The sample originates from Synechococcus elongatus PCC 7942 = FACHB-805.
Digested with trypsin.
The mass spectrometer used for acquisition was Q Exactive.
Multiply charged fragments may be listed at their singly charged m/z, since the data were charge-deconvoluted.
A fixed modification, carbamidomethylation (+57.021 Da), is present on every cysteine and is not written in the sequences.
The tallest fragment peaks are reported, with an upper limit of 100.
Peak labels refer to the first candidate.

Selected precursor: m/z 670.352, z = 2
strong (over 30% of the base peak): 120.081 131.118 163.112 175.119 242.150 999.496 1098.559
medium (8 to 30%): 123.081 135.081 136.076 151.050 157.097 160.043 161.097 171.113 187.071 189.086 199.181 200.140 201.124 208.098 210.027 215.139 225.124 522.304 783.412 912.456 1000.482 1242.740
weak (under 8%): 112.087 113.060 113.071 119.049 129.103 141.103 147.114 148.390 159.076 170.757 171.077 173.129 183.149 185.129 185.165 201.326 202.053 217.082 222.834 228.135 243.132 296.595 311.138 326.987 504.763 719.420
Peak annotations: 175.12 y1+ +R, 522.30 y4+ +FSI, 783.41 y6+ +NF, 912.46 y7+ +E, 999.50 y8+ +S, 1098.56 y9+ +V, 242.15 b2+ +LQ, 225.12 b2-NH3+, 173.13 int. SI-CO, 189.09 int. SE-CO, 200.14 int. QV-CO, 201.12 int. SI, 217.08 int. SE, 228.14 int. QV, 112.09 R-NH3 immonium, 120.08 F immonium
Peptide candidates:
- LQVSENFFSIR (confidence 99%)
Modifications: none | Intensity explained: 50% | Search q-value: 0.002 | Measured neutral mass: 1338.689 Da | Residues the ladder does not order: L1-Q2, N6-F7, F8-I10